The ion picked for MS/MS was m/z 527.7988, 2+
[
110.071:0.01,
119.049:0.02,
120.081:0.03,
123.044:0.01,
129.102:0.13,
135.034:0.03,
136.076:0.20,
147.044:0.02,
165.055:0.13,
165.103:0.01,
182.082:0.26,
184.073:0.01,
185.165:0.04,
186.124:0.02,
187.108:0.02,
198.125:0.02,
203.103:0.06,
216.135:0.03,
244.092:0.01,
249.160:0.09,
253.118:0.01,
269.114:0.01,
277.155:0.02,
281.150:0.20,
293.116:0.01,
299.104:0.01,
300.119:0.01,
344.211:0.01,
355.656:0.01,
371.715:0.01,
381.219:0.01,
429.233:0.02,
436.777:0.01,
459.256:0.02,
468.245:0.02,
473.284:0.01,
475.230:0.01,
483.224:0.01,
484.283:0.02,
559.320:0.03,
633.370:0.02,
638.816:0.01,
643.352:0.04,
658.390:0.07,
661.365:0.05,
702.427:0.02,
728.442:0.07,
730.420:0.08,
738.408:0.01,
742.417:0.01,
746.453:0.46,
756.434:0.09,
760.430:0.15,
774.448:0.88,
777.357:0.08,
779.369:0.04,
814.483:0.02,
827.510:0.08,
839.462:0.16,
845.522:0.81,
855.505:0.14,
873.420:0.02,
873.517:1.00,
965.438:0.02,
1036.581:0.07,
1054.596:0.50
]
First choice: SKTRSTIVY (confident, 99%)
Modified residues: none
Elemental formula: C46H79N13O15
Monoisotopic mass: 1053.5819 Da
Matched intensity: 75%
Backbone bonds with an ion: 7 of 8
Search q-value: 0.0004
Protein match: Anoctamin-1 (ANO1, Q5XXA6)
Residues: 243-251
Precursor neutral mass: 1053.583 Da
Stretches of unproven order: S5-T6
Assignments:
182.082 y1
281.150 y2
738.408 y6
839.462 y7
484.283 y8++
216.135 b2
473.284 b4
661.365 b6
774.448 b7
873.517 b8
198.125 b2-H2O
643.352 b6-H2O
756.434 b7-H2O
855.505 b8-H2O
633.370 a6
746.453 a7
845.522 a8
1054.596 p
136.076 Y immonium

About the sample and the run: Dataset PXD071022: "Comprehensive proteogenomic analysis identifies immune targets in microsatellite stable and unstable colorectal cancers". The analysed material came from Homo sapiens. Sample details: material: primary tumor tissue (colon); clinical group: colorectal adenocarcinoma; extract: HLA class I peptides (W6/32 immunoprecipitation). Protease treatment was omitted before the peptides were measured. Acquisition was done on Orbitrap Ascend.